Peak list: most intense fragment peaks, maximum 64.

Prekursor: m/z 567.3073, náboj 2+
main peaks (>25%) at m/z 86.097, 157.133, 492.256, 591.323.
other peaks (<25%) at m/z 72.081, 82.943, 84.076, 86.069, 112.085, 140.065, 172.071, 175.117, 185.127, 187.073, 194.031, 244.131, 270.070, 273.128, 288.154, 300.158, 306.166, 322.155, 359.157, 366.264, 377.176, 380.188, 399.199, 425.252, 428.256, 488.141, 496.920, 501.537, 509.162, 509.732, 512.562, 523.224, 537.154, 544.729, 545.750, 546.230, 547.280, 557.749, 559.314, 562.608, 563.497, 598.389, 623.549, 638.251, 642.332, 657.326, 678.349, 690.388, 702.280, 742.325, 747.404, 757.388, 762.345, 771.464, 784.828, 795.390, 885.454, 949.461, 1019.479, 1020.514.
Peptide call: IADSGVVAVM(ox)R
Match probability: 0.99
Modified residues: oxidation on M10
Formula: C47H84N14O16S
Monoisotopic mass: 1132.5910 Da
Protein: 2-dehydro-3-deoxyphosphogluconate aldolase (kdgA1, I3R356)
Location: 13-23
Fragment annotation: 175.117 = y1, 322.155 = y2, 492.256 = y4, 591.323 = y5, 690.388 = y6, 747.404 = y7, 949.461 = y9, 1020.514 = y10, 185.127 = b2, 300.158 = b3, 642.332 = b7, 428.256 = y4-CH4SO, 157.133 = a2, 72.081 = immonium V, 86.097 = immonium L/I, 112.085 = immonium R-NH3

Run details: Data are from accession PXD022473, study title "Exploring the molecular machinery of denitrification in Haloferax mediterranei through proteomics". Taxon: Haloferax mediterranei ATCC 33500. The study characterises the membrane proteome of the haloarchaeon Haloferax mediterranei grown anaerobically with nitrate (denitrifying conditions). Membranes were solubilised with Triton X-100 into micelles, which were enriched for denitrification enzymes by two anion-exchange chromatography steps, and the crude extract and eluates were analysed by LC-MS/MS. Conditions of this sample: strain: R-4 (ATCC 33500); material: membrane fraction (detergent micelles); genotype: wild type; treatment: anaerobic with 50 mM nitrate (denitrifying); time: 6 days anaerobic incubation; medium: 20% salt water with 0.5% yeast extract; extract: Triton X-100 solubilised membrane proteins; method: reversed-phase peptide LC, positive ESI QTOF, Auto MS/MS. Digested with trypsin. The fragments were produced by CID.